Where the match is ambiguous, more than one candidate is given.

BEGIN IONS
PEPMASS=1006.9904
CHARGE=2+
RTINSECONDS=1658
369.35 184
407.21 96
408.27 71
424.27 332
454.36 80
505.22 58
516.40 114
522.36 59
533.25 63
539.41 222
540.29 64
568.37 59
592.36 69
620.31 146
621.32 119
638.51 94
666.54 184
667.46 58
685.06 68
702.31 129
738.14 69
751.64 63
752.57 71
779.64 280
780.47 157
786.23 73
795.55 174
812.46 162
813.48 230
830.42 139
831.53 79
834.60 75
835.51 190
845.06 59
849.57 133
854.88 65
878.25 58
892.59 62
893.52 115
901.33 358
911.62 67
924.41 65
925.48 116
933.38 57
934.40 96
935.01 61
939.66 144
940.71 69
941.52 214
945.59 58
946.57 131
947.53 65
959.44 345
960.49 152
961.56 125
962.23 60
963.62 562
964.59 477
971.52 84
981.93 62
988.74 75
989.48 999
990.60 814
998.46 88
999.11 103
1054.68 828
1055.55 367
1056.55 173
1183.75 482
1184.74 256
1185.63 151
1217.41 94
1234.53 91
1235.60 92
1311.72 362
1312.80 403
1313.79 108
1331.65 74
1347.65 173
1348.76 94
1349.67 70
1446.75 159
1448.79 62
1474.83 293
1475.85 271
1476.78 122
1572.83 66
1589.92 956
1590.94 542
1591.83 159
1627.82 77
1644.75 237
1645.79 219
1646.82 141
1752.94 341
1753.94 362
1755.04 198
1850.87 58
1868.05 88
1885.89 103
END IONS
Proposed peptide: IVRPTVLC[Carbamidomethyl]DEQYDYNK [0.99]
Elemental formula: C88H137N23O29S
Error: -0.5 ppm
Intensity explained: 56%
Bond coverage: 12 of 15
Source protein: Large ribosomal subunit protein uL4m (Tb11.02.3810, Q385G8)
Taxon: Trypanosoma brucei
Measured neutral mass: 2011.966 Da
Ions assigned: 424.27 -> y3, 539.41 -> y4, 702.31 -> y5, 830.42 -> y6, 959.44 -> y7, 1234.53 -> y9, 1347.65 -> y10, 1446.75 -> y11, 1644.75 -> y13, 901.33 -> y14(2+), 369.35 -> b3, 666.54 -> b6, 779.64 -> b7, 939.66 -> b8, 1054.68 -> b9, 1183.75 -> b10, 1311.72 -> b11, 1474.83 -> b12, 738.14 -> b12(2+), 1589.92 -> b13, 795.55 -> b13(2+), 1752.94 -> b14, 407.21 -> y3-NH3, 522.36 -> y4-NH3, 812.46 -> y6-H2O, 813.48 -> y6-NH3, 1627.82 -> y13-NH3, 1572.83 -> b13-NH3, 638.51 -> a6, 751.64 -> a7, 911.62 -> a8, 941.52 -> y7-H2O or y15-H2O(2+), 540.29 -> y4+i, 667.46 -> b6+i, 780.47 -> b7+i, 831.53 -> y6+i, 940.71 -> b8+i, 960.49 -> y7+i, 1055.55 -> b9+i, 1184.74 -> b10+i, 1348.76 -> y10+i, 1475.85 -> b12+i, 1590.94 -> b13+i, 1645.79 -> y13+i, 1753.94 -> b14+i

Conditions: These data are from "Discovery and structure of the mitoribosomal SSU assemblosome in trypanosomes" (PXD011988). Species: Trypanosoma brucei brucei TREU927. Recorded for this sample: strain: TREU927; material: affinity-purified mitoribosomal small subunit assembly intermediate. The enzyme used for digestion was trypsin. Instrument of acquisition: LTQ Orbitrap Elite. MS2 resolution: low (0.5 m/z tolerance).